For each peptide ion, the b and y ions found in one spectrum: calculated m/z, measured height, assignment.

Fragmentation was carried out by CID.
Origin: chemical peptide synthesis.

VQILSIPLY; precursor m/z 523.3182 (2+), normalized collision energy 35
182.081   13 y1 | 228.134   12 b2 | 295.165   3 y2 | 341.218   10 b3 |
392.218   100 y3 | 454.302   17 b4 | 505.302   91 y4 | 541.334   60 b5 |
592.334   16 y5 | 654.419   95 b6 | 705.418   7 y6 | 751.471   3 b7 |
818.502   14 y7 | 864.555   21 b8

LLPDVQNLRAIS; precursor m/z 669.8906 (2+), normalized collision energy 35
227.175   1 b2 | 446.272   3 y4 | 525.309   1 b9++ | 538.324   2 b5 |
556.807   100 y10++ | 559.356   2 y5 | 560.827   25 b10++ | 613.349   3 y11++ |
617.369   46 b11++ | 801.458   3 y7 | 893.509   1 b8 | 900.526   2 y8 |
1049.610   2 b9 | 1112.606   9 y10 | 1120.647   4 b10

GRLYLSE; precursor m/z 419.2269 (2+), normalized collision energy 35
148.060   31 y1 | 214.130   3 b2 | 235.092   71 y2 | 302.184   1 b5++ |
327.214   3 b3 | 345.700   10 b6++ | 348.177   12 y3 | 390.716   3 y6++ |
490.277   20 b4 | 511.240   3 y4 | 603.361   100 b5 | 624.324   4 y5 |
690.393   81 b6

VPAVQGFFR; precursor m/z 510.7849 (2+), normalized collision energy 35
175.119   1 y1 | 197.128   3 b2 | 268.166   8 b3 | 322.187   2 y2 |
367.234   4 b4 | 461.251   100 y8++ | 469.256   2 y3 | 495.293   5 b5 |
526.277   11 y4 | 654.336   18 y5 | 753.404   8 y6 | 824.441   14 y7 |
921.494   3 y8

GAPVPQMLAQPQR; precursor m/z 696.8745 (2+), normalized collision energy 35
226.119   3 b3 | 325.187   8 b4 | 400.230   21 y3 | 528.289   12 y4 |
534.785   100 y9++ | 550.298   2 b6 | 599.326   11 y5 | 632.845   83 y11++ |
668.364   1 y12++ | 681.339   3 b7 | 712.410   7 y6 | 794.423   6 b8 |
843.451   8 y7 | 865.460   13 b9 | 971.509   2 y8 | 993.519   18 b10 |
1068.562   71 y9 | 1167.630   1 y10 | 1218.630   2 b12

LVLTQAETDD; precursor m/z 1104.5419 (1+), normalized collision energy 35
427.292   3 b4 | 550.199   3 y5 | 555.350   13 b5 | 626.387   24 b6 |
678.258   12 y6 | 755.430   36 b7 | 779.305   24 y7 | 856.477   31 b8 |
892.389   29 y8 | 971.504   100 b9

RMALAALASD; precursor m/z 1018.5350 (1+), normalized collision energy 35
288.149   2 b2 | 359.186   3 b3 | 472.270   4 b4 | 543.307   11 b5 |
614.344   13 b6 | 727.428   18 b7 | 731.393   1 y8 | 798.465   26 b8 |
885.497   100 b9

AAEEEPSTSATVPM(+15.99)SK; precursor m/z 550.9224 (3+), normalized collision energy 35
239.620   2 y4++ | 272.124   5 b3 | 339.678   3 y6++ | 375.197   5 y7++ |
401.167   7 b4 | 418.713   2 y8++ | 469.237   14 y9++ | 478.233   100 y4 |
512.753   5 y10++ | 530.209   34 b5 | 561.279   9 y11++ | 577.301   10 y5 |
625.800   9 y12++ | 627.262   2 b6 | 678.349   26 y6 | 690.322   7 y13++ |
749.386   3 y7 | 754.843   40 y14++ | 790.361   3 y15++ | 815.342   3 b8 |
836.418   3 y8 | 902.374   2 b9

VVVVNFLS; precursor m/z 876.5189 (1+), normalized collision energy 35
298.213   2 b3 | 397.281   3 b4 | 480.245   4 y4 | 511.324   7 b5 |
579.314   9 y5 | 658.392   51 b6 | 678.382   6 y6 | 771.476   100 b7

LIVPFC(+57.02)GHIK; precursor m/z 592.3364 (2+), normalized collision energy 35
227.175   28 b2 | 260.197   1 y2 | 326.244   15 b3 | 381.192   1 y6++ |
429.718   19 y7++ | 454.277   5 y4 | 462.742   2 b8++ | 479.252   46 y8++ |
535.794   4 y9++ | 570.365   12 b5 | 614.308   3 y5 | 730.396   4 b6 |
761.376   3 y6 | 858.429   100 y7 | 924.476   3 b8 | 957.497   12 y8 |
1037.560   5 b9

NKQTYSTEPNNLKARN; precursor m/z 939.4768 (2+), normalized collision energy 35
289.162   1 y2 | 360.199   5 y3 | 371.204   4 b3 | 472.251   4 b4 |
488.294   5 y4 | 528.283   3 y9++ | 582.270   3 b10++ | 601.378   10 y5 |
635.315   8 b5 | 715.421   5 y6 | 722.347   5 b6 | 754.379   3 y13++ |
795.400   4 b14++ | 818.408   23 y14++ | 823.394   4 b7 | 873.450   47 b15++ |
882.455   53 y15++ | 926.517   100 y8 | 952.437   18 b8 | 1055.559   22 y9 |
1156.607   25 y10 | 1163.533   4 b10 | 1243.639   49 y11 | 1277.576   3 b11 |
1390.660   10 b12 | 1406.702   27 y12 | 1507.750   30 y13 | 1518.755   11 b13 |
1589.792   4 b14 | 1635.808   7 y14

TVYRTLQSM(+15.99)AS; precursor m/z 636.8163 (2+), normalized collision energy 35
201.123   4 b2 | 324.122   4 y3 | 411.154   32 y4 | 455.227   2 y8++ |
475.259   7 b8++ | 520.288   15 b4 | 536.758   27 y9++ | 539.213   20 y5 |
548.776   36 b9++ | 584.295   100 b10++ | 586.292   2 y10++ | 621.336   7 b5 |
652.297   2 y6 | 734.420   20 b6 | 753.345   6 y7 | 862.478   62 b7 |
909.446   3 y8 | 949.510   7 b8 | 1072.509   15 y9 | 1096.546   9 b9

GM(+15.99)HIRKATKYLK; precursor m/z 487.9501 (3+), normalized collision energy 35
147.113   3 y1 | 205.064   7 b2 | 260.197   10 y2 | 306.158   10 b5++ |
342.123   7 b3 | 362.224   7 y6++ | 370.205   37 b6++ | 405.724   37 b7++ |
423.260   7 y3 | 455.207   100 b4 | 456.248   7 b8++ | 504.322   13 y8++ |
520.295   13 b9++ | 551.355   20 y4 | 560.864   40 y9++ | 601.827   13 b10++ |
611.308   7 b5 | 629.393   97 y10++ | 652.403   13 y5 | 658.369   100 b11++ |
723.440   13 y6